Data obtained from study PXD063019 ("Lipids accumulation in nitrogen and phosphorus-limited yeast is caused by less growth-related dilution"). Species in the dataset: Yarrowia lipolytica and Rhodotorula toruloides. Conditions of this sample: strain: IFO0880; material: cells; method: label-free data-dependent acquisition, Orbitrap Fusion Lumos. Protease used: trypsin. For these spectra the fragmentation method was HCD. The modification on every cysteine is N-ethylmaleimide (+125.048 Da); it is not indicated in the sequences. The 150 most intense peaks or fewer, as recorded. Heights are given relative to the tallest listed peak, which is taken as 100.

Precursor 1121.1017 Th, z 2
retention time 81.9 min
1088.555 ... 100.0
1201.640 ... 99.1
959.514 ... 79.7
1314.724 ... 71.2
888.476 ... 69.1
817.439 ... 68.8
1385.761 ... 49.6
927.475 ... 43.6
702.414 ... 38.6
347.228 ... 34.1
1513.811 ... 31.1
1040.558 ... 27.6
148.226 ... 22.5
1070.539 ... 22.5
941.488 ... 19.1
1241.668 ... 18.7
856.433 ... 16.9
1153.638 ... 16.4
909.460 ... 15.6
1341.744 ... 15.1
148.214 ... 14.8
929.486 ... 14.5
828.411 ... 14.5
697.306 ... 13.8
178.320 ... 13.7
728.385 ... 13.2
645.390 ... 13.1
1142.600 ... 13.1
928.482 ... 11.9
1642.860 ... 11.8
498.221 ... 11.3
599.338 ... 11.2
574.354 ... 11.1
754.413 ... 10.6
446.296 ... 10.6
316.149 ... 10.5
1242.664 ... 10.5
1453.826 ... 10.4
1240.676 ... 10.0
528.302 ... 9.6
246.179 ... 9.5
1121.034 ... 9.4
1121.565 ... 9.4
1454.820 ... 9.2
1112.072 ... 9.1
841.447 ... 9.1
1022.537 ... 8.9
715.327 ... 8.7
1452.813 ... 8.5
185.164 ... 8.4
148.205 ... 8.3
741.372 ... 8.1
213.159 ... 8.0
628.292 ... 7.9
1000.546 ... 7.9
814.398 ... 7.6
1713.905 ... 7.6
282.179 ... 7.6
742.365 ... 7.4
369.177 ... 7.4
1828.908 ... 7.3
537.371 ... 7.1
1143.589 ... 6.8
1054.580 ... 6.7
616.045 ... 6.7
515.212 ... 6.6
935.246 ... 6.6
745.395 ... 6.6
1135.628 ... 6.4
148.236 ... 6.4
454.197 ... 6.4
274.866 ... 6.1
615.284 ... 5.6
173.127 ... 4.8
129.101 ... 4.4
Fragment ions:
- y2, 246.179
- y3, 347.228
- y4, 446.296
- y5, 574.354
- y6, 645.390
- y7, 702.414
- y8, 817.439
- y9, 888.476
- y10, 959.514
- y11, 1088.555
- y12, 1201.640
- y13, 1314.724
- y14, 1385.761
- y15, 1513.811
- y16, 1642.860
- y17, 1713.905
- b2, 213.159
- b5, 528.302
- b6, 599.338
- b7, 728.385
- b8, 856.433
- b9, 927.475
- b10, 1040.558
- b11, 1153.638
- y1-18, 129.101
- y11-18, 1070.539
- b3-18, 282.179
- b9-18, 909.460
- b11-18, 1135.628
- a2, 185.164
- int SLD, 316.149
- b9 13C, 928.482
Potential peptides:
* VISLDAEQALLEAADGAQVTVK (secure)
Modifications: none; Calculated monoisotopic mass: 2240.1900 Da; Error: -0.5 ppm; Intensity explained: 69%; Bonds covered: 17 of 21; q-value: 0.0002; From protein: DNA replication factor A subunit Ssb3 (FGENESH: predicted gene_1.217, A0A061AG45); Position in protein: 28-49; Order not shown by the fragments: V1-I2, S3-D5, V21-K22